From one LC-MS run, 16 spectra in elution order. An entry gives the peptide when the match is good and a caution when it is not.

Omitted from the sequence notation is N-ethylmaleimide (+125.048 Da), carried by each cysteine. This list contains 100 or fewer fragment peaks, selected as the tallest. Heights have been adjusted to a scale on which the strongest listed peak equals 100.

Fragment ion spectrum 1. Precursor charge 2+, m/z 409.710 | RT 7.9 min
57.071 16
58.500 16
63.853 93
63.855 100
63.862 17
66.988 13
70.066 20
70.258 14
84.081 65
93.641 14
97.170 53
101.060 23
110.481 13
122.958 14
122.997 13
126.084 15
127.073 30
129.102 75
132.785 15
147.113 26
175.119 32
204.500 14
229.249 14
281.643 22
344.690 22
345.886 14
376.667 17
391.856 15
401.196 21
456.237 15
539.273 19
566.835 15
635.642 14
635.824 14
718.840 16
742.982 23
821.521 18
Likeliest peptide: none found

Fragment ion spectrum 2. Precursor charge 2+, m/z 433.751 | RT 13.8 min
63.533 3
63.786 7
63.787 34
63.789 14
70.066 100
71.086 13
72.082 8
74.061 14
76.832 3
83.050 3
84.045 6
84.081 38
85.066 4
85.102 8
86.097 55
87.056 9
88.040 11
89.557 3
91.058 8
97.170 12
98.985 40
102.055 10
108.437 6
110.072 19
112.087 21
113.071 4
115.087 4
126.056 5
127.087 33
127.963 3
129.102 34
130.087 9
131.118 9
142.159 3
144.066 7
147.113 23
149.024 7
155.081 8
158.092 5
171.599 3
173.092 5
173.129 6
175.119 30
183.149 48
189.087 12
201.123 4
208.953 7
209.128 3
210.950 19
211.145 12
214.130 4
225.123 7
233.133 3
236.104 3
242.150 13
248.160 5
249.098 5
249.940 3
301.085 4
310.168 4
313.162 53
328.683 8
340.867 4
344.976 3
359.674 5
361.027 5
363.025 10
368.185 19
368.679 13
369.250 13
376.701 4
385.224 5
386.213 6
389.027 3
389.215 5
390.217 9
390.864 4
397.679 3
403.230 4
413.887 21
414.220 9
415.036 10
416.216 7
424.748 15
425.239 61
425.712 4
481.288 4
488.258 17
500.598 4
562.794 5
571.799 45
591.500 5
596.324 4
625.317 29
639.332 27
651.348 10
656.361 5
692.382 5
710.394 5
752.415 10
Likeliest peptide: no peptide assigned

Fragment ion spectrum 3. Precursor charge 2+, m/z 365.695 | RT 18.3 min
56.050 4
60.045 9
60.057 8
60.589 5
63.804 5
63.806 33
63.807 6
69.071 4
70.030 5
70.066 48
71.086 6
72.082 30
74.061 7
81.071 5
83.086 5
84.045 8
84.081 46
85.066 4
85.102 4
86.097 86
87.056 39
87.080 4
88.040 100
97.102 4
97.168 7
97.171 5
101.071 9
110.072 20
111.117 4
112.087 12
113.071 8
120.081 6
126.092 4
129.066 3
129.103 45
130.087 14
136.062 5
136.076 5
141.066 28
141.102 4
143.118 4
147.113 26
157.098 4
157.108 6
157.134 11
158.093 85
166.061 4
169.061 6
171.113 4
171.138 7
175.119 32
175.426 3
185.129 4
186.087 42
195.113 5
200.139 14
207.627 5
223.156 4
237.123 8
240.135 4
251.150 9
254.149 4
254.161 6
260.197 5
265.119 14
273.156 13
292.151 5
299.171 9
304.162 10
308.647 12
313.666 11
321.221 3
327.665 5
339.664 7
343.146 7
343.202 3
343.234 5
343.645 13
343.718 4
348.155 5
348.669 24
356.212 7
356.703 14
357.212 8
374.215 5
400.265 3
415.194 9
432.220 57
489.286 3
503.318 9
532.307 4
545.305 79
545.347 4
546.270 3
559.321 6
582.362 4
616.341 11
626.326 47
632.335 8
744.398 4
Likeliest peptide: none found

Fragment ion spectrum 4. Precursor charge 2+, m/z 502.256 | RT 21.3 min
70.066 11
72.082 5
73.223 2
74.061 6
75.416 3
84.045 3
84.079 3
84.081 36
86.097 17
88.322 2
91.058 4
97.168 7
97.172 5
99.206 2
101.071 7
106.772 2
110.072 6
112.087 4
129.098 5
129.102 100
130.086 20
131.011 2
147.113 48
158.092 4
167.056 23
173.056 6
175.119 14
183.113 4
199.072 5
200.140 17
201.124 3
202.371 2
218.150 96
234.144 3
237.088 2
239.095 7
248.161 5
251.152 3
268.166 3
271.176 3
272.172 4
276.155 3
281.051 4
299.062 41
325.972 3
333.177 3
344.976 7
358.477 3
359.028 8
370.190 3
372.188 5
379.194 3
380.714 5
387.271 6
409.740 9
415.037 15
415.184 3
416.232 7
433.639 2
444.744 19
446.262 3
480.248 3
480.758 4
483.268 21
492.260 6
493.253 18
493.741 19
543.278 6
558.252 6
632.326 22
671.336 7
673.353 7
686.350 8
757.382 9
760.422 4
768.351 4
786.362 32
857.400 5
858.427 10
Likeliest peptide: not identified

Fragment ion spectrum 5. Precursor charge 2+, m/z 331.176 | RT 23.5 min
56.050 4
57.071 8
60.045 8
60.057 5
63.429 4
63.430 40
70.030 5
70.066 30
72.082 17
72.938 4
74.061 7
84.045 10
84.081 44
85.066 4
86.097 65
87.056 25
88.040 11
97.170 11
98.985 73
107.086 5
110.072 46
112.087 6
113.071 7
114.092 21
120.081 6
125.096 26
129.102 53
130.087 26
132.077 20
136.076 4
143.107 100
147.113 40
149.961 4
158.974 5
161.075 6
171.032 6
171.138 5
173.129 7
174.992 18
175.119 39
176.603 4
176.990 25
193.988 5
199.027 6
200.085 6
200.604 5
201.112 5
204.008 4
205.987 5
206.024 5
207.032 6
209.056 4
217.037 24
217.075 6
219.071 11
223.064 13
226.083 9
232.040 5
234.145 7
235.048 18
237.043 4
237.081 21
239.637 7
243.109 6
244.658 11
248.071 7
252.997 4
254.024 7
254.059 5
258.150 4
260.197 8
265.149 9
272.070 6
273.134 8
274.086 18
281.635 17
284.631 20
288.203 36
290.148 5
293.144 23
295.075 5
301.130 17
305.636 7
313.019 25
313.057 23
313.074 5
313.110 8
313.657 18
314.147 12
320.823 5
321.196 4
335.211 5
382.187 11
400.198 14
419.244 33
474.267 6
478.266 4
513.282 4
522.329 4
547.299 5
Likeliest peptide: unassigned

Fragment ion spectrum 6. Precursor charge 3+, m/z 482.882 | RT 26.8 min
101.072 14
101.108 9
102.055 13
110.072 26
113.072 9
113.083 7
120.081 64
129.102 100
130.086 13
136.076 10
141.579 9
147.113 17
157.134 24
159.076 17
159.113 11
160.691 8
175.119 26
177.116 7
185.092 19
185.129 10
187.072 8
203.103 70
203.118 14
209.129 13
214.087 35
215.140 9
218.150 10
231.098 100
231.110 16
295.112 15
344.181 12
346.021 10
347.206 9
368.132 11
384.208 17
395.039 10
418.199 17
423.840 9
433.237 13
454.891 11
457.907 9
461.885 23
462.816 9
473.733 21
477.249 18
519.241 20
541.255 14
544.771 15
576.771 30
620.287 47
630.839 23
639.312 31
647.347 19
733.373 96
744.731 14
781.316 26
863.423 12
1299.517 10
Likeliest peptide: FM[Oxidation]AAM[Oxidation]ESETNRK [moderate, 75%]
Assigned peaks:
147.113,y(1)
209.129,y(3)^2
647.347,y(5)
863.423,y(7)
541.255,y(9)^2
576.771,y(10)^2
295.112,b(2)
129.102,y(1)-H2O
130.086,y(1)-NH3
544.771,y(10)-CH4SO^2
101.108,imm K
102.055,imm E
120.081,imm F

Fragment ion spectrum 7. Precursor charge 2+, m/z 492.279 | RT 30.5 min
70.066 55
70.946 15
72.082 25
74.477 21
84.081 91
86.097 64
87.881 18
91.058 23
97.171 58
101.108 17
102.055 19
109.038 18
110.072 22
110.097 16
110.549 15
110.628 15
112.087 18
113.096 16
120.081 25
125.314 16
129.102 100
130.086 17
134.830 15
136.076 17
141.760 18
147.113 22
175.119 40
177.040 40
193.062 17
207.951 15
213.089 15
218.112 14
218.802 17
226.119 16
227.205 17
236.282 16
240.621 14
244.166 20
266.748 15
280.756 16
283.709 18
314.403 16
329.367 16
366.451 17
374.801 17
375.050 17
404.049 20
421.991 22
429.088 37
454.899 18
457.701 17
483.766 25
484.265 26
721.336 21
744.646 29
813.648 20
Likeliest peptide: unassigned

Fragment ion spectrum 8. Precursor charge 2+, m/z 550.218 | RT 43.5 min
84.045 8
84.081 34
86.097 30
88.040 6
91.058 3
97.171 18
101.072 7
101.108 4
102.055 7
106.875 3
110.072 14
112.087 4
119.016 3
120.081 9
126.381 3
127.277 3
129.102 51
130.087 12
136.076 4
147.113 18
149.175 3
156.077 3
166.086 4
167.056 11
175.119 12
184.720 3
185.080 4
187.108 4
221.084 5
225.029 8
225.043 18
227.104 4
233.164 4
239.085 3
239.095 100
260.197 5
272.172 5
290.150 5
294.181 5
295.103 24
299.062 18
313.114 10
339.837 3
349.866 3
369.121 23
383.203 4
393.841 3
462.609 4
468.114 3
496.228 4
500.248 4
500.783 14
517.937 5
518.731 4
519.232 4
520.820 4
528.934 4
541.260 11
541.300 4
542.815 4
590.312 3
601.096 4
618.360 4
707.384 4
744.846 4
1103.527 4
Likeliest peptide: none found

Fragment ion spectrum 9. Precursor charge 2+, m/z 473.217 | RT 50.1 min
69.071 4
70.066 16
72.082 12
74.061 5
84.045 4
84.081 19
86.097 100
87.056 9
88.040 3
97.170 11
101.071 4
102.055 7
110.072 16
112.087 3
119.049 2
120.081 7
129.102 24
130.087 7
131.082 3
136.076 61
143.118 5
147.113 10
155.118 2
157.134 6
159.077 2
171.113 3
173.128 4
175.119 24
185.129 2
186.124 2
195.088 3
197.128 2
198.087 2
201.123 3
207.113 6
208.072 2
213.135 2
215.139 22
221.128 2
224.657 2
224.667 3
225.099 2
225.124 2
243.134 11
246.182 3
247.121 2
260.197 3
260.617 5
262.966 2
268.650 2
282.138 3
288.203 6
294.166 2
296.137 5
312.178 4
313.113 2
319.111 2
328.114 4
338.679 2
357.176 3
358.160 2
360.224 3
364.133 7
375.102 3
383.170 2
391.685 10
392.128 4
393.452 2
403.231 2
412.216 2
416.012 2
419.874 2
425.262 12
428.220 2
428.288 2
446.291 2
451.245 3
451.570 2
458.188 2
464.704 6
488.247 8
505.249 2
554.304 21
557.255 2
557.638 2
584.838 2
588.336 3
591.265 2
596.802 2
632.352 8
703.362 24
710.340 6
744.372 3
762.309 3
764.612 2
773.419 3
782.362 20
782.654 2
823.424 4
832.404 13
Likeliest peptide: no peptide assigned
Seems to contain ions of: IEDVENVK [z=2] - y(1) 147.113, b(2) 243.134, y(2) 246.182, b(3) 358.160, y(3) 360.224, y(5) 588.336, y(6) 703.362, y(7) 832.404

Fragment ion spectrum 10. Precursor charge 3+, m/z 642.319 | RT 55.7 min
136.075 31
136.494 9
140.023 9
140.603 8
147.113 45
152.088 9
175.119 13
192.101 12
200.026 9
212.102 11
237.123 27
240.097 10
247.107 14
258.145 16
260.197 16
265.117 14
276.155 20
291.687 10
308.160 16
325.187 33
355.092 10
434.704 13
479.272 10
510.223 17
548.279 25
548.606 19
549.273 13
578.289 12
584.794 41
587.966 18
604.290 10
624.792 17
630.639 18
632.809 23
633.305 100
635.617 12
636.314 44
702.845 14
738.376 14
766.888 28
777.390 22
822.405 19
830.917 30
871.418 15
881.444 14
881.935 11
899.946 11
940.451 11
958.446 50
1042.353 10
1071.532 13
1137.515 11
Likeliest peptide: YTQKQEEQIKNQMEK [very high, 98%]
Chemical formula: C81H133N23O29S; Cleavages seen: 7 of 14; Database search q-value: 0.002
Assigned peaks:
147.113,y(1)
276.155,y(2)
777.390,y(6)
702.845,y(11)^2
766.888,y(12)^2
830.917,y(13)^2
881.444,y(14)^2
587.966,y(14)^3
265.117,b(2)
258.145,y(2)-H2O
822.405,y(13)-NH3^2
247.107,b(2)-H2O
237.123,a(2)
636.314,p-H2O^3
136.075,imm Y

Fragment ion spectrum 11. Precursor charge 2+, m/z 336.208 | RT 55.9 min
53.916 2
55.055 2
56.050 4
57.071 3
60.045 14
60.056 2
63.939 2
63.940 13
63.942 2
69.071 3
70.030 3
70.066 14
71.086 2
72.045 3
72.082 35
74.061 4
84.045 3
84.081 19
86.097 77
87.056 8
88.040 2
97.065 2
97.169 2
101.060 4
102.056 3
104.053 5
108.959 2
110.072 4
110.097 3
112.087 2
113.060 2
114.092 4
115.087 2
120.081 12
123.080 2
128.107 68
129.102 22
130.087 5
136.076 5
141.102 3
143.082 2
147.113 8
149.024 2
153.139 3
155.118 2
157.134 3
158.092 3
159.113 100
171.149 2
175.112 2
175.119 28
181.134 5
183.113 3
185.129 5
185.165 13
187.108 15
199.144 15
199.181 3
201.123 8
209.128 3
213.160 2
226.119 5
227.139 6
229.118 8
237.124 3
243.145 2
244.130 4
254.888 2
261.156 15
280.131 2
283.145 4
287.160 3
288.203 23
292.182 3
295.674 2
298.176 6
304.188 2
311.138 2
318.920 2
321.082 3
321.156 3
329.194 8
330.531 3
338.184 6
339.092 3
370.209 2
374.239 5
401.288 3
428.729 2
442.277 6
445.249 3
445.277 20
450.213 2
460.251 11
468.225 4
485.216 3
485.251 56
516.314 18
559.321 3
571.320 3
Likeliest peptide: none found

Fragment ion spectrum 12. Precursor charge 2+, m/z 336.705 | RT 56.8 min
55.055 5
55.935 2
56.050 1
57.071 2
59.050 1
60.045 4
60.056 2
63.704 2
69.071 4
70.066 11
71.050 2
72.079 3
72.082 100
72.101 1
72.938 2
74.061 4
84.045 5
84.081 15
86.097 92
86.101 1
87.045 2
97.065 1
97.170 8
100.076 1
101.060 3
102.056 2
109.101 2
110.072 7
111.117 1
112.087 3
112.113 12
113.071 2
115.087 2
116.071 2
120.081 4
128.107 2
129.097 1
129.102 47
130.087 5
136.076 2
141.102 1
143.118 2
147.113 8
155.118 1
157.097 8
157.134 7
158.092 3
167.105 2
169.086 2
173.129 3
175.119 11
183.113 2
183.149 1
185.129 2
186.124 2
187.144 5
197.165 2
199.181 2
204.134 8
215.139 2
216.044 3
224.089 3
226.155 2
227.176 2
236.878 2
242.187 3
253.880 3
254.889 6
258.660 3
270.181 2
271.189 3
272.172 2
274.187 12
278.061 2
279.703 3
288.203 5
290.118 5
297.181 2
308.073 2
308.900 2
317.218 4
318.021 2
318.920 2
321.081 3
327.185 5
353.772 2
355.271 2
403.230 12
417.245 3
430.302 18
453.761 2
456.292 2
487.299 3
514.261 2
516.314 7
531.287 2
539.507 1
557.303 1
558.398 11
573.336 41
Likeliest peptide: VGVQAAK [low, 45%]
Assigned peaks:
147.113,y(1)
417.245,y(4)
516.314,y(5)
258.660,y(5)^2
573.336,y(6)
157.097,b(2)
130.087,y(1)-NH3
129.102,a(2)
72.082,imm V
84.045,imm Q-NH3
84.081,imm K-NH3

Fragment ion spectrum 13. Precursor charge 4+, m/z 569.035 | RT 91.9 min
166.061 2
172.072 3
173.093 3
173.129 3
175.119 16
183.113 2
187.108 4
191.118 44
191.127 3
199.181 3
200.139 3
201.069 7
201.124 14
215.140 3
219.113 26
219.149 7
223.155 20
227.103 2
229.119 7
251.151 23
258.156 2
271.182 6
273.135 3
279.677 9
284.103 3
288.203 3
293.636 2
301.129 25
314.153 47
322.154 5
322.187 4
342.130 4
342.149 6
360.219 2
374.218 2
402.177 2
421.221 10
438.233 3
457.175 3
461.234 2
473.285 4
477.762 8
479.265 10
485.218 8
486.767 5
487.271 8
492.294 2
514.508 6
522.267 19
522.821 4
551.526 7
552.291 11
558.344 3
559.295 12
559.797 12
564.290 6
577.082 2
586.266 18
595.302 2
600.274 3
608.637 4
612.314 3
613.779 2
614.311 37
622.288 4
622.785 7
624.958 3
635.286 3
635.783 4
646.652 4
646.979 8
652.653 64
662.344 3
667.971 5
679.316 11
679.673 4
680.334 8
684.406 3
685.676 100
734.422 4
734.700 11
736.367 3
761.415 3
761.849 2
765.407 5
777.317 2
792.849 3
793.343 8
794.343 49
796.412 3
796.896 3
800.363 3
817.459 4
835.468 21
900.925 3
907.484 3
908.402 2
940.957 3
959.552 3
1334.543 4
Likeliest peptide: AFVDGEFRQHEGNVEAGVRR [high, 90%]
Chemical formula: C97H149N33O31; Cleavages seen: 10 of 19; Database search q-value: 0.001
Assigned peaks:
175.119,y(1)
558.344,y(5)
279.677,y(5)^2
479.265,y(9)^2
612.314,y(11)^2
552.291,y(14)^3
595.302,y(15)^3
614.311,y(16)^3
652.653,y(17)^3
685.676,y(18)^3
514.508,y(18)^4
734.700,y(19)^3
219.113,b(2)
191.118,a(2)
Likely also present: YHTEIVFAR [z=2] - b(2) 301.129, b(3) 402.177, y(4) 492.294, y(6) 734.422, y(7) 835.468

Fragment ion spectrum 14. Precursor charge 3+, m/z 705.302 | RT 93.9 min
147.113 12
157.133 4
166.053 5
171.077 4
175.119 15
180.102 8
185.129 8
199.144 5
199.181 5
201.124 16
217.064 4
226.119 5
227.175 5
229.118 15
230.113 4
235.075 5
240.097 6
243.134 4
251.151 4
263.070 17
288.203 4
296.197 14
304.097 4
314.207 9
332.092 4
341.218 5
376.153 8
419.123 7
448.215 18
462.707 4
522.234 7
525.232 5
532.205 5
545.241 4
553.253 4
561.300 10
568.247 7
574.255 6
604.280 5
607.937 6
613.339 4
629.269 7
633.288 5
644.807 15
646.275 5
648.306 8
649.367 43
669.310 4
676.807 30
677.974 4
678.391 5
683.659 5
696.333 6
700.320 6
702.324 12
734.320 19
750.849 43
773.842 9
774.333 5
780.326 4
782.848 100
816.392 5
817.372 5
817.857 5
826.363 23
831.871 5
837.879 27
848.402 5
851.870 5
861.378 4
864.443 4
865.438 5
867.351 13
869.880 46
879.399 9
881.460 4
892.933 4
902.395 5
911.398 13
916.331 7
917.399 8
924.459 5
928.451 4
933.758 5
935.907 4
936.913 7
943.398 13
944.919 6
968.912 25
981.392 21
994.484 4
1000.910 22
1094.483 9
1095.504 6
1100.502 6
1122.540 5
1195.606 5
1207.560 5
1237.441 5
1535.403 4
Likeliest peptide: no confident match

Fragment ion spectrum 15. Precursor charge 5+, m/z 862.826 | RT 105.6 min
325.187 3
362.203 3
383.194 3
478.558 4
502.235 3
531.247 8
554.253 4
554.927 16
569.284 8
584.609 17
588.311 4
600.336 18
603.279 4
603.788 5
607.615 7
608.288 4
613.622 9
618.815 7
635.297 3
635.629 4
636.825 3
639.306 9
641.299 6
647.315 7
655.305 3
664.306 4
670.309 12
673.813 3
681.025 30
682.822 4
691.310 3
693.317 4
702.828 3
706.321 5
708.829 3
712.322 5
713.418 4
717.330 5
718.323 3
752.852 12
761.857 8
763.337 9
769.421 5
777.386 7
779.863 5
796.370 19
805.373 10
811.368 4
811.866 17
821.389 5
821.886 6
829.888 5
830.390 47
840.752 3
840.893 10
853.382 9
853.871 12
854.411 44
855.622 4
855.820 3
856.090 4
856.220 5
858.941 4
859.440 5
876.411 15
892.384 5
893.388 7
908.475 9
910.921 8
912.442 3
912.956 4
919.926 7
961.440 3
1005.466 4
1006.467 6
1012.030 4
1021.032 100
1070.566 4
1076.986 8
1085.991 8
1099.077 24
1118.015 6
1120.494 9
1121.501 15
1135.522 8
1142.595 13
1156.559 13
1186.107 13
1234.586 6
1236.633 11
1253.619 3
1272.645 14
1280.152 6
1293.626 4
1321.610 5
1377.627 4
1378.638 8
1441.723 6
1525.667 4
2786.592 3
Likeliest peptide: unidentified
Seems to contain ions of: TPM[Oxidation]GSIDLNSCTSQK [z=2] - y(3) 362.203, b(6) 603.279, y(5) 691.310, y(7) 892.384, y(8) 1005.466, y(9) 1120.494, y(12) 1377.627

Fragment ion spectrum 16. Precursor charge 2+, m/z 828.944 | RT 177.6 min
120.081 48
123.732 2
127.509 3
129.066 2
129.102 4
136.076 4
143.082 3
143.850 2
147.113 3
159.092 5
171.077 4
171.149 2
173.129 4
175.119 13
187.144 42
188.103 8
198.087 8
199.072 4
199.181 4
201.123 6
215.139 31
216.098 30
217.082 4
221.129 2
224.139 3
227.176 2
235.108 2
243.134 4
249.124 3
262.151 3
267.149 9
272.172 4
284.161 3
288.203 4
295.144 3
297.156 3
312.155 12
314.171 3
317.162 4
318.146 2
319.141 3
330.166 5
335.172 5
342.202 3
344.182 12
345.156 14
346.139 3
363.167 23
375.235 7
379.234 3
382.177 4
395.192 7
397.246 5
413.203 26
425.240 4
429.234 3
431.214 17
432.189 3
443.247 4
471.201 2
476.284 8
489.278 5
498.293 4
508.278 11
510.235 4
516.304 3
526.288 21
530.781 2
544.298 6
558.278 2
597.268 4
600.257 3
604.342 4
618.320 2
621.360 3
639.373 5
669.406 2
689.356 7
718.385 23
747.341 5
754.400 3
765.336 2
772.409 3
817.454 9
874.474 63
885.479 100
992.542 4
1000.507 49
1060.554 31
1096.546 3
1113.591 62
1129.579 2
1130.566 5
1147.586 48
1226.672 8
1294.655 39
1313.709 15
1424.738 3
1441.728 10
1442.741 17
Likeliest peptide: none found
Seems to contain ions of: NTFFSWGVNQTSLR [z=2] - y(1) 175.119, b(2) 216.098, y(2) 288.203, b(3) 363.167, y(3) 375.235, y(4) 476.284, b(4) 510.235, b(5) 597.268, y(5) 604.342, y(6) 718.385, y(7) 817.454, y(8) 874.474, y(9) 1060.554, y(10) 1147.586, y(11) 1294.655, y(12) 1441.728

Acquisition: The analysed material came from Drosophila melanogaster. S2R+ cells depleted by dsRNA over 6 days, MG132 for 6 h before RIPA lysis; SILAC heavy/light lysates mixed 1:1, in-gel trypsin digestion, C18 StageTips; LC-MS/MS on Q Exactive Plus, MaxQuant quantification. The peptides come from proteins digested with trypsin. Recorded with HCD fragmentation (instrument: Q Exactive Plus).